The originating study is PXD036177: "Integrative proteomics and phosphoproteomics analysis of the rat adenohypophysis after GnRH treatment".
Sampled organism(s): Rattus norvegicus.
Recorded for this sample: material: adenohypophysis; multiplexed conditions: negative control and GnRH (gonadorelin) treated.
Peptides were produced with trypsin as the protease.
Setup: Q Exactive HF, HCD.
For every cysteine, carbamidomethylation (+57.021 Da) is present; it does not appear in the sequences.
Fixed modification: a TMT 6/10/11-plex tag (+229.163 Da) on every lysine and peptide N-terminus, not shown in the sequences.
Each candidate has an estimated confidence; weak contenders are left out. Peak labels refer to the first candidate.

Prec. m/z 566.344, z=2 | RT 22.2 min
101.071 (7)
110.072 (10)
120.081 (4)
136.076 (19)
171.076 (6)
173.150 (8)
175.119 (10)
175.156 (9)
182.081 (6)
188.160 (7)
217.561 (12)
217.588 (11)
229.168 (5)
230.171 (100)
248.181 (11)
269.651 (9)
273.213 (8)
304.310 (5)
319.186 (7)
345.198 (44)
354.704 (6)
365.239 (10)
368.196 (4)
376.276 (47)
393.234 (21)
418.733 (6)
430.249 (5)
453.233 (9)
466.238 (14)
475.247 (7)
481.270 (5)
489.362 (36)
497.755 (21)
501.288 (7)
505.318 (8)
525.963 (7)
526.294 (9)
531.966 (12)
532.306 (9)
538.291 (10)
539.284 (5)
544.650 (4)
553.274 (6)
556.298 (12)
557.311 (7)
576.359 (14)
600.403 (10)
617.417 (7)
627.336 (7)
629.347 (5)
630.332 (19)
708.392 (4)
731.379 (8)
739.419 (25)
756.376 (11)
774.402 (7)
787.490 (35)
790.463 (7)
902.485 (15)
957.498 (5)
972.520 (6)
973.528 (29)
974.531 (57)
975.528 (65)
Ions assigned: cleaved tag 230.171, b1 345.198, y1 376.276, b3-H2O 481.270, b4-H2O 538.291, b4 556.298, y6 787.490
Possible peptides:
  DPGGLSK [moderate]
Neutral mass: 1130.673 Da